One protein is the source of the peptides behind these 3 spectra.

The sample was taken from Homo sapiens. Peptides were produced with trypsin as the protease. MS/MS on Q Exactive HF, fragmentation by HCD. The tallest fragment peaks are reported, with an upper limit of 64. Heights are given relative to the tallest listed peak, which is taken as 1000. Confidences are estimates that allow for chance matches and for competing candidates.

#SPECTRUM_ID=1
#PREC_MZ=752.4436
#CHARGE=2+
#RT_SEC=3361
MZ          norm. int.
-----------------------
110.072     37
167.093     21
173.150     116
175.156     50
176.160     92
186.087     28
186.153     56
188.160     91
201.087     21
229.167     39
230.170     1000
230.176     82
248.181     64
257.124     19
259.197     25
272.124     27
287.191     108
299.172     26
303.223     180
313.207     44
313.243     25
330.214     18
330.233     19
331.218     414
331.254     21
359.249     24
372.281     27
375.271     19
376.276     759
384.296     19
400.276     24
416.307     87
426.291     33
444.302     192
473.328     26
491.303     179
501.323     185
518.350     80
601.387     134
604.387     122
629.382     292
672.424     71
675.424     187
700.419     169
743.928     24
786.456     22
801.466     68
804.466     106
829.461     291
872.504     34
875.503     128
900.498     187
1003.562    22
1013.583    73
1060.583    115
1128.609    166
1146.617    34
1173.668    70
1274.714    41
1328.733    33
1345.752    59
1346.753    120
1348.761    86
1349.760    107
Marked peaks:
y1 +K[TMT6plex] 376.28
y2 +D 491.30
y3 +L 604.39
y4 +A 675.42
y5 +E 804.47
y6 +A 875.50
y7 +Q 1003.56
y8 +G 1060.58
y9 +L 1173.67
b1 +[TMT6plex]-T 331.22
b2 +L 444.30
b3 +G 501.32
b4 +Q 629.38
b5 +A 700.42
b6 +E 829.46
b7 +A 900.50
b8 +L 1013.58
b9 +D 1128.61
y1-NH3 359.25
y5-H2O 786.46
b2-H2O 426.29
a1 303.22
a2 416.31
a3 473.33
a4 601.39
a5 672.42
a6 801.47
a7 872.50
parent-NH3^2+ 743.93
internal GQ 186.09
internal AE 201.09
internal GQA 257.12
internal AEA 272.12
internal LGQ 299.17
whole tag 230.17
Matches: {"[TMT6plex]-TLGQAEALDK[TMT6plex]": "near certain, 99%"}

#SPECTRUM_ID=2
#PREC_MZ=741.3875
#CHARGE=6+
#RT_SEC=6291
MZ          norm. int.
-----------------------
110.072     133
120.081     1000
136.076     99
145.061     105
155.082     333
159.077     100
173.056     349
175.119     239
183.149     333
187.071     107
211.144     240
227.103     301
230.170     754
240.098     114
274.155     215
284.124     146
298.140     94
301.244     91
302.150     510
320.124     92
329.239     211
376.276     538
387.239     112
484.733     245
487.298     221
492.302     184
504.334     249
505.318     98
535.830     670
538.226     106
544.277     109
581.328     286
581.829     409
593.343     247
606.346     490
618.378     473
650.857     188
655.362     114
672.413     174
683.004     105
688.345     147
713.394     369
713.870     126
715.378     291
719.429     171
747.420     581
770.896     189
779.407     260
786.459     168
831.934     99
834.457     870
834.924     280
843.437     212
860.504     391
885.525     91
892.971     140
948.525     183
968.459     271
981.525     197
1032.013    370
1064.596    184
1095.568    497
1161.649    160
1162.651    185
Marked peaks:
y1 +R 175.12
y5 487.30
y7 +PE 713.39
y8^2+ +K[TMT6plex] 535.83
y9^2+ +D 593.34
y10^2+ +D 650.86
y11^2+ +E 715.38
y12^2+ +Q 779.41
y13^2+ +Q 843.44
y14^2+ +V 892.97
b1 +[TMT6plex]-V 329.24
b2 +Y 492.30
b3 +N 606.35
b4 +L 719.43
b5 +D 834.46
b6 +F 981.53
b7 +N 1095.57
b10^2+ +PPH 713.87
b12^2+ +VH 831.93
b16^2+ 1032.01
b16^3+ 688.35
y12-NH3^2+ 770.90
y13-NH3^2+ 834.92
a1 301.24
internal TG 159.08
internal PL-CO 183.15
internal GE 187.07
internal PL 211.14
internal EP 227.10
internal GEP 284.12
internal PEA 298.14
imm(H) 110.07
imm(F) 120.08
imm(Y) 136.08
whole tag 230.17
Matches: {"[TMT6plex]-VYNLDFNPPHVHGIDDVTGEPLVQQEDDK[TMT6plex]PEAVAAR": "near certain, 99%"}

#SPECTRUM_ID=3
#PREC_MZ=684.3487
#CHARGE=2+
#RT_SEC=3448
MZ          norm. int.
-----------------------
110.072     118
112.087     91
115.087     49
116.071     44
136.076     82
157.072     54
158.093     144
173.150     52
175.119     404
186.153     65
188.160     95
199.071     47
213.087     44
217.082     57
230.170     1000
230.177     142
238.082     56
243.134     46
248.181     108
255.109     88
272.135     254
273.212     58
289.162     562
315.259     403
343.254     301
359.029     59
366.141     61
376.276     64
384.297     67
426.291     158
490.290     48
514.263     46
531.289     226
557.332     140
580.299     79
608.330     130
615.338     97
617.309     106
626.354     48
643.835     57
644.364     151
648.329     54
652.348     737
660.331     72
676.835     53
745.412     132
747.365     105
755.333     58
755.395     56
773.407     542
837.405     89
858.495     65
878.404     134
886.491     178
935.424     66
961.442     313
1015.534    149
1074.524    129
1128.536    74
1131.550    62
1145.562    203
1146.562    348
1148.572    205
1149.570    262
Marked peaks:
y1 +R 175.12
y2 +N 289.16
y4 +LE 531.29
y5 +E 660.33
y6 +S 747.37
y7 +M 878.40
b1 +[TMT6plex]-L 343.25
b2 +M[Oxidation] 490.29
b5 +MSE 837.41
y1-NH3 158.09
y2-NH3 272.14
y4-NH3 514.26
y8-CH4SO 961.44
b2-CH4SO 426.29
b3-CH4SO 557.33
b4-CH4SO 644.36
b5-CH4SO 773.41
b6-CH4SO 886.49
b7-CH4SO 1015.53
a1 315.26
parent-CH4SO^2+ 652.35
imm(R-NH3) 112.09
whole tag 230.17
Matches: {"[TMT6plex]-LM[Oxidation]MSELENR": "near certain, 99%"}

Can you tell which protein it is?
Adenylate kinase 4, mitochondrial (AK4, P27144).

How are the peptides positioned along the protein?
LMMSELENR (72-80), TLGQAEALDK (93-102), VYNLDFNPPHVHGIDDVTGEPLVQQEDDKPEAVAAR (135-170).

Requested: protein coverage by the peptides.
55 of 223 residues; coverage 25%.